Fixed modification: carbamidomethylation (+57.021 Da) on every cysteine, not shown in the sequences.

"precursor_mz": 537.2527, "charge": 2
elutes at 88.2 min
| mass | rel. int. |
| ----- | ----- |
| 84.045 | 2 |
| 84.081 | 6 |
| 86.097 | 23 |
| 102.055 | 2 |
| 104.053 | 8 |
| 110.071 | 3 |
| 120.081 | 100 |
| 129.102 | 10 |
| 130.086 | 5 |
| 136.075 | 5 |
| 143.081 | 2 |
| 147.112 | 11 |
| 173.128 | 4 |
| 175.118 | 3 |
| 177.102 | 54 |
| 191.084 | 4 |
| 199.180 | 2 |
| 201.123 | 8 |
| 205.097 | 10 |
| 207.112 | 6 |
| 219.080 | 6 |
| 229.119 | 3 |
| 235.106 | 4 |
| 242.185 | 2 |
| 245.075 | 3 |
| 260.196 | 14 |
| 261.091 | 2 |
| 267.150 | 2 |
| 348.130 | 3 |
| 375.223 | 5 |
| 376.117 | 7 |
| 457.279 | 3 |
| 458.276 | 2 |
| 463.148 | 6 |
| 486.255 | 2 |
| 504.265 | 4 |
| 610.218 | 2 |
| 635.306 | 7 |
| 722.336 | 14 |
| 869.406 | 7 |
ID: GFFSMEDLK
Probability: 99%
PTMs: none | Calculated monoisotopic mass: 1072.4899 Da | Precursor mass error: +0.9 ppm | Matched intensity: 91% | Cleavages seen: 7 of 8 | Observed mass: 1072.491 Da | Residues whose order the peaks leave open: G1-F2
Annotated peaks: 120.081 = F immonium, 177.102 = a2, 86.097 = L/I immonium, 260.196 = y2, 722.336 = y6, 147.112 = y1, 129.102 = y1-H2O, 205.097 = b2, 104.053 = M immonium, 201.123 = DL-CO internal, 869.406 = y7, 376.117 = MED internal, 635.306 = y5, 84.081 = K-NH3 immonium, 219.080 = SM internal, 463.148 = SMED internal, 207.112 = FS-CO internal, 130.086 = y1-NH3, 375.223 = y3, 191.084 = SM-CO internal, 235.106 = FS internal, 504.265 = y4, 229.119 = DL internal, 245.075 = ED internal, 261.091 = ME internal, 486.255 = y4-H2O, 102.055 = E immonium, 242.185 = y2-H2O, 84.045 = E-H2O immonium

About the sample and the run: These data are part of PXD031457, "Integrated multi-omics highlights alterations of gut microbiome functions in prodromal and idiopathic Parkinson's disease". Recorded for this sample: organism: human gut metagenome; material: feces. The sample was digested using trypsin. The instrument was Q Exactive HF.